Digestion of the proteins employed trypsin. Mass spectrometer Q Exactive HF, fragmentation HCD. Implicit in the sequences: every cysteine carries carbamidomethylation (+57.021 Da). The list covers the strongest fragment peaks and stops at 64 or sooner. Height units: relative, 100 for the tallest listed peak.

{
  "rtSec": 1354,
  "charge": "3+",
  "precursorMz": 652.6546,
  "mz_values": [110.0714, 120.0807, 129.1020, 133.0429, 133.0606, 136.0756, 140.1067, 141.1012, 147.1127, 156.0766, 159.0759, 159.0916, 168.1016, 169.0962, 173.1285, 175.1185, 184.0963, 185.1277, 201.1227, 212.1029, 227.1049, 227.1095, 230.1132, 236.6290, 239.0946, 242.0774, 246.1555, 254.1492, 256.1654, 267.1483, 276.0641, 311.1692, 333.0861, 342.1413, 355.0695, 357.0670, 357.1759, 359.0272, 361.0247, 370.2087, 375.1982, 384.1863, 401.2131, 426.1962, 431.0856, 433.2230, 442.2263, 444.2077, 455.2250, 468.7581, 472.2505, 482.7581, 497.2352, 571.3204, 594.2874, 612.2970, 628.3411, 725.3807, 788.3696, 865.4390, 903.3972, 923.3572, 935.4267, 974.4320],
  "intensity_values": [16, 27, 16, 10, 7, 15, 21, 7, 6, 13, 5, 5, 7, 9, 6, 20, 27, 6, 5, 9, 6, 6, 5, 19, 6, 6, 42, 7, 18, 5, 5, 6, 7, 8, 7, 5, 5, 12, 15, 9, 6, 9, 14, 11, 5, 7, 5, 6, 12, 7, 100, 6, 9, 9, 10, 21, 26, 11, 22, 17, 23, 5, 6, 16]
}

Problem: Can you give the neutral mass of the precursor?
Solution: 1954.942 Da, found by subtracting 1.00728 from the m/z and multiplying the difference by 3.

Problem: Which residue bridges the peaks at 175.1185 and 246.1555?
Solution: With a residue mass of 71.0371, alanine (A) matches the gap of 71.0370.

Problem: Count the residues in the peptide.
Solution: The peptide is 19 residues long.

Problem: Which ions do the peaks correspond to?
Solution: {"175.12": "y1", "246.16": "y2", "375.20": "y3", "472.25": "y4", "236.63": "y4++", "571.32": "y5", "628.34": "y6", "788.37": "y7", "903.40": "y8", "974.43": "y9", "169.10": "b2", "384.19": "b5", "612.30": "b6", "725.38": "b7", "442.23": "b9++", "455.23": "y4-NH3", "594.29": "b6-H2O", "865.44": "b9-H2O", "433.22": "b9-H2O++", "482.76": "b10-H2O++", "141.10": "a2", "159.08": "internal AS", "173.13": "internal TV-CO", "201.12": "internal TV", "254.15": "internal GVP", "276.06": "internal DC", "333.09": "internal DCG", "357.18": "internal GAK[Succinyl]", "444.21": "internal SGAK[Succinyl]", "133.04": "imm(C(cam))"}

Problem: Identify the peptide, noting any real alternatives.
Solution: PASGAK[Succinyl]LGTVADCGVPEAR
Certainty: highly likely, 90%